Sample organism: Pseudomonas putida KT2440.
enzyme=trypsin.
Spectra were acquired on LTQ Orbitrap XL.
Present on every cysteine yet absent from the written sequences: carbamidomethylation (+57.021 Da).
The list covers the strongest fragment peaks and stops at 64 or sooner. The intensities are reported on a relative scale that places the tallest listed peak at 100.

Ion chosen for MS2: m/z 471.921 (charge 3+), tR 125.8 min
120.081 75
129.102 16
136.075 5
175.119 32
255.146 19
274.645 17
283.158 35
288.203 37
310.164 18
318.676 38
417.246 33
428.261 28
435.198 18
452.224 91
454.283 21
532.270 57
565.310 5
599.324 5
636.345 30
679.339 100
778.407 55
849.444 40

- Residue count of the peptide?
  It contains 12 residues.

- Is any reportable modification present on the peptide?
  Modifications to report: none.

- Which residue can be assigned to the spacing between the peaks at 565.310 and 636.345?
  They sit 71.035 apart, and that matches alanine (A) (residue mass 71.037).

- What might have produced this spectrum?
  KGEHLAVFDELR
Est. probability: 0.99

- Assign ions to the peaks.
  Imm-F	120.081
y1	175.119
b5-NH3++	274.645
b5++	283.158
y2	288.203
b6-NH3++	310.164
b6++	318.676
y3	417.246
b4-NH3	435.198
b4	452.224
y4	532.270
b5	565.310
b6	636.345
y5	679.339
y6	778.407
y7	849.444